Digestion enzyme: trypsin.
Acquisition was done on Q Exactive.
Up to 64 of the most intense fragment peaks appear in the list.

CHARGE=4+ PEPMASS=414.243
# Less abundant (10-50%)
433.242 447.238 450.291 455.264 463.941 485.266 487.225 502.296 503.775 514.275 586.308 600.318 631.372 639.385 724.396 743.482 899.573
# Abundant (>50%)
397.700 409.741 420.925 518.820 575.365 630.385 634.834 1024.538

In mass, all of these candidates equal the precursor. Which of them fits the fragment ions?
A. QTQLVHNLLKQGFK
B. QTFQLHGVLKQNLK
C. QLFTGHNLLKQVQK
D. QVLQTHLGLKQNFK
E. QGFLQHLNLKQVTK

Answer: B
Count the b and y ions that match: 0 for A, 9 for B, 4 for C, 0 for D and 0 for E.

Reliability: near certain, 99%
Identified fragments: 518.820 -> y9^2, 630.385 -> y5, 409.741 -> parent-18^4, 1024.538 -> b9, 575.365 -> y10^2, 397.700 -> b7-18^2, 899.573 -> y8, 502.296 -> y4, 485.266 -> y4-17, 450.291 -> y8^2, 743.482 -> y6, 487.225 -> b4-18, 447.238 -> b8-18^2, 639.385 -> y11^2, 600.318 -> b5-18, 503.775 -> b9-18^2